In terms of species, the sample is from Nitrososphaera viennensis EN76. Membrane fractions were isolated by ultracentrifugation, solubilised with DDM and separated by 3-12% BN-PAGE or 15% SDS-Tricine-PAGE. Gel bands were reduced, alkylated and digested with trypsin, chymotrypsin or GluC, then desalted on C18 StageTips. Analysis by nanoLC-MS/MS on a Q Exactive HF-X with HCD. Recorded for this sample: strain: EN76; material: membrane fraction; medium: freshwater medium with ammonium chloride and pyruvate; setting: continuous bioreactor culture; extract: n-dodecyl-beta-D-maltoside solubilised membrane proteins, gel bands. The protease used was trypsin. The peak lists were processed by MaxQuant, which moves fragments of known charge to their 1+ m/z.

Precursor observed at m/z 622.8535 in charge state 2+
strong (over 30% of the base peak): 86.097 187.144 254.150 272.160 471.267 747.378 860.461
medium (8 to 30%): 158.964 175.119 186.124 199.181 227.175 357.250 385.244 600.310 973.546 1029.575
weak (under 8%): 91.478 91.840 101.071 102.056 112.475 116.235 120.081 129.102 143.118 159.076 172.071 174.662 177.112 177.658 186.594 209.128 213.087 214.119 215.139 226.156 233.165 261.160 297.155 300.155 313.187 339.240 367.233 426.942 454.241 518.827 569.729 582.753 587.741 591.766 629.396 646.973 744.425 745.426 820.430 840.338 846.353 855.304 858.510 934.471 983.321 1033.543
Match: GTLIIFEPAQR (0.99)
PTMs: none; Formula: C57H93N15O16; Calculated monoisotopic mass: 1243.6925 Da; Share of listed intensity explained: 78%; Bond coverage: 7 of 10; Species: Nitrososphaera viennensis
Peak assignments: immonium L/I at 86.097; immonium Q at 101.071; immonium E at 102.056; immonium F at 120.081; b2 at 159.076; y1 at 175.119; int. TL-CO at 187.144; int. LI-CO at 199.181; int. TL at 215.139; int. LI at 227.175; int. IF-CO at 233.165; b3-H2O at 254.150; int. IF at 261.160; b3 at 272.160; int. PAQ at 297.155; a4 at 357.250; b4-H2O at 367.233; b4 at 385.244; y4-NH3 at 454.241; y4 at 471.267; y5 at 600.310; y6 at 747.378; y7 at 860.461; y8 at 973.546